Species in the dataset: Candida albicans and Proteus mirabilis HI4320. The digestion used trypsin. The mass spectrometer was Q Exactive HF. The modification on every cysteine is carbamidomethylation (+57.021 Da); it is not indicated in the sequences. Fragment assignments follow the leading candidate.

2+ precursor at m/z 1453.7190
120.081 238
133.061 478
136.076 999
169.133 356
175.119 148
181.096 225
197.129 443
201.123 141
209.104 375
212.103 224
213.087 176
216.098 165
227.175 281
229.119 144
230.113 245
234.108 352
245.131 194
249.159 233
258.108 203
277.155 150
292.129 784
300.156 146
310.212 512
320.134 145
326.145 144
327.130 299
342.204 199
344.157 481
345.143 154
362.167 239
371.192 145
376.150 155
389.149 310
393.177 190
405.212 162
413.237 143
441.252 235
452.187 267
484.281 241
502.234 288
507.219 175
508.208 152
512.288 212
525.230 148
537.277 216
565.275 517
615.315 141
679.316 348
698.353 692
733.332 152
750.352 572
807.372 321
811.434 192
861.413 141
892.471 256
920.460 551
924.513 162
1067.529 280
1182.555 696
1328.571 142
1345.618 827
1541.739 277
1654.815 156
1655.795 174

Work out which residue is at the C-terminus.
That is asparagine (N).

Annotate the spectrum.
133.061,y1
234.108,y2
362.167,y3
525.230,y4
209.104,b2
452.187,b4
565.275,b5
679.316,b6
750.352,b7
807.372,b8
920.460,b9
1067.529,b10
1182.555,b11
1345.618,b12
1541.739,b14
1654.815,b15
216.098,y2-H2O
344.157,y3-H2O
345.143,y3-NH3
507.219,y4-H2O
508.208,y4-NH3
320.134,b3-H2O
733.332,b7-NH3
537.277,a5
169.133,int PV-CO
197.129,int PV
201.123,int DI-CO
212.103,int QT-H2O
227.175,int IL
229.119,int DI
230.113,int QT
245.131,int LM
249.159,int LY-CO
258.108,int AAD
277.155,int LY
292.129,int YQ
300.156,int ADI
310.212,int PVL
342.204,int DIL
371.192,int AADI
376.150,int DYP
389.149,int MAAD
393.177,int YQT
405.212,int LYQ
413.237,int ADIL
441.252,int PVLM
512.288,int PVLMA
120.081,imm(F)
136.076,imm(Y)

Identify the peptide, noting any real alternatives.
HAENINAGLFDYPVLMAADILLYQTN - secure, 99%

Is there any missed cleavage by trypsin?
None were missed.

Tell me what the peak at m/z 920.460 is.
That peak, m/z 920.460, is b9: the first 9 residues (HAENINAGL), charge 1+.

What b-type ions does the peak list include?
b2, b4, b5, b6, b7, b8, b9, b10, b11, b12, b14 and b15.

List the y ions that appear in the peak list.
y1, y2, y3 and y4.